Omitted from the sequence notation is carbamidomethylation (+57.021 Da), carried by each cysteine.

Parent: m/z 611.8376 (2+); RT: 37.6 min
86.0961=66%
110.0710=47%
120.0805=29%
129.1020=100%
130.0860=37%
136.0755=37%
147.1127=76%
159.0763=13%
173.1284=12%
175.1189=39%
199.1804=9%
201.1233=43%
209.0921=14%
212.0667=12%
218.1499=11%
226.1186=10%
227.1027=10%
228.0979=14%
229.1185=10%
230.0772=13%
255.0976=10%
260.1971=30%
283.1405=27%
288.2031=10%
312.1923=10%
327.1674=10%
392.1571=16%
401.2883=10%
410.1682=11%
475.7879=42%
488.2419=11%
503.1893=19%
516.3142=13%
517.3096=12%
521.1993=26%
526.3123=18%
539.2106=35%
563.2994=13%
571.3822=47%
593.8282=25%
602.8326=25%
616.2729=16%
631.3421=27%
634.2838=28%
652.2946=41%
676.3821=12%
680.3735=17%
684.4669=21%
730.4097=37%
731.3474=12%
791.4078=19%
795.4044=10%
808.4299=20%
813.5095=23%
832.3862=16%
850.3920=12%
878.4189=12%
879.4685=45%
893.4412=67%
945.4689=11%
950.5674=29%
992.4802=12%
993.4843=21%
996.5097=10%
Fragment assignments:
- 147.1127: y1+ +K
- 260.1971: y2+ +L
- 571.3822: y5+ +PTL
- 684.4669: y6+ +I
- 813.5095: y7+ +E
- 950.5674: y8+ +H
- 475.7879: y8++
- 526.3123: y9++ +T
- 410.1682: b3+ +[Acetyl]-ETH
- 539.2106: b4+ +E
- 652.2946: b5+ +I
- 850.3920: b7+ +PT
- 129.1020: y1-H2O+
- 130.0860: y1-NH3+
- 517.3096: y9-H2O++
- 255.0976: b2-H2O+
- 392.1571: b3-H2O+
- 521.1993: b4-H2O+
- 634.2838: b5-H2O+
- 832.3862: b7-H2O+
- 945.4689: b8-H2O+
- 602.8326: precursor-H2O++
- 312.1923: int(IPT)
- 86.0961: immonium L/I
- 110.0710: immonium H
Proposed peptide: [Acetyl]-ETHEIPTLLK - likely

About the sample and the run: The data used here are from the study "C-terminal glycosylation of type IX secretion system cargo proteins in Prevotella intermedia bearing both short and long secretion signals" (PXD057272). The sample originates from Prevotella intermedia ATCC 25611 = DSM 20706. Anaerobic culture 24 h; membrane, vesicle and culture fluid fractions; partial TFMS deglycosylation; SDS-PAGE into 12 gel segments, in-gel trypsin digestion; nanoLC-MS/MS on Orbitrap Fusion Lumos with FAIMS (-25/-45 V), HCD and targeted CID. Experimental condition: strain: ATCC 25611; medium: brain-heart infusion and tryptic soy broth with hemin, vitamin K and cysteine; time: 24 h growth. Digest: trypsin. For these measurements the instrument was Orbitrap Fusion Lumos.